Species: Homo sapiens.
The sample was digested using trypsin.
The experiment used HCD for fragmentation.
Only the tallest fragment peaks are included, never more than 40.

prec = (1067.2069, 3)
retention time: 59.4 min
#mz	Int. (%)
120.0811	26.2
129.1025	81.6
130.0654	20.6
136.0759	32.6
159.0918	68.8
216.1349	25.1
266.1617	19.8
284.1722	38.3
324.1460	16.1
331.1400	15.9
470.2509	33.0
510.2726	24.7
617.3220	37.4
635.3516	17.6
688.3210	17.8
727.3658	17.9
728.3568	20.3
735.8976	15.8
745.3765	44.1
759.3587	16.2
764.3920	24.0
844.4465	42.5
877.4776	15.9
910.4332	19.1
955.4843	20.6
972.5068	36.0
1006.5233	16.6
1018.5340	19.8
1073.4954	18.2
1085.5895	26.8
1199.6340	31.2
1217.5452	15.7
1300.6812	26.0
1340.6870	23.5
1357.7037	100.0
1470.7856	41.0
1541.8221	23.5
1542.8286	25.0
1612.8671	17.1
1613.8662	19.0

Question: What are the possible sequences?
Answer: FSKFGDDLYSGWLAAALGTNLQVQFWHK
Estimated confidence: high

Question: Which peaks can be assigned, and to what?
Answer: 1357.70 y11, 129.10 y1-18, 159.09 immonium W, 745.38 y5, 844.45 y6, 1470.79 y12, 284.17 y2, 617.32 y4, 972.51 y7, 470.25 y3, 136.08 immonium Y, 1199.63 y9, 1085.59 y8, 120.08 immonium F, 1300.68 y10, 216.13 internal SK, 1542.83 y13 isotope, 510.27 b4, 1541.82 y13, 1340.69 y11-17, 955.48 y7-17, 728.36 y5-17, 266.16 y2-18, 910.43 b8, 1613.87 y14 isotope, 1073.50 b9, 1612.87 y14, 324.15 internal WH, 331.14 internal SGW, 735.90 y12^2+, 1217.55 b11

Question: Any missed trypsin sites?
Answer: 1, located after K3.